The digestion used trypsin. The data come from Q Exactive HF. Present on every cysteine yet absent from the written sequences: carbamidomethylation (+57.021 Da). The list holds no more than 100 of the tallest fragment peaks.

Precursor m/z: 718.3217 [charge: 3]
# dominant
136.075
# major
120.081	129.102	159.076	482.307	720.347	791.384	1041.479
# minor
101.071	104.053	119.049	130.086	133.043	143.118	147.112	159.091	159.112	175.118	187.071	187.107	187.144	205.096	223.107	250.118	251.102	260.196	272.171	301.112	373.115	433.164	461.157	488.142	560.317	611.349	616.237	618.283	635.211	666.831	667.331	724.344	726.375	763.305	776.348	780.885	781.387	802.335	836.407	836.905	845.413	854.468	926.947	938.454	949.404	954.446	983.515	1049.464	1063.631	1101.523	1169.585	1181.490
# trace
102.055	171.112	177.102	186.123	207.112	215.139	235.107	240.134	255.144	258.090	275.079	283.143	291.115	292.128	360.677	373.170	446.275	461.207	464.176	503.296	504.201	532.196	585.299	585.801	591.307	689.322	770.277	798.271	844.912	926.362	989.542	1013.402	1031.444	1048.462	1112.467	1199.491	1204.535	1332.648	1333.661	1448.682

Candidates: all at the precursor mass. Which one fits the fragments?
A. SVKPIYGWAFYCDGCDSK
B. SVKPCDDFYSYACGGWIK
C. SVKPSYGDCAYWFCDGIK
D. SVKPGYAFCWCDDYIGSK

Option B.

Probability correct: 0.99
Fragment assignments:
147.112: y1 +K
260.196: y2 +I
446.275: y3 +W
503.296: y4 +G
560.317: y5 +G
720.347: y6 +C
360.677: y6²⁺
791.384: y7 +A
954.446: y8 +Y
1041.479: y9 +S
1204.535: y10 +Y
187.107: b2 +SV
802.335: b7
949.404: b8 +F
1112.467: b9 +Y
1199.491: b10 +S
129.102: y1-H2O
130.086: y1-NH3
1181.490: b10-H2O
159.112: a2
207.112: internal YA-CO
223.107: internal YS-CO
235.107: internal YA
251.102: internal YS
258.090: internal PC
275.079: internal CGG
373.115: internal PCD
461.157: internal CGGW
488.142: internal PCDD
635.211: internal PCDDF
798.271: internal PCDDFY
120.081: imm(F)
133.043: imm(C(cam))
136.075: imm(Y)
159.091: imm(W)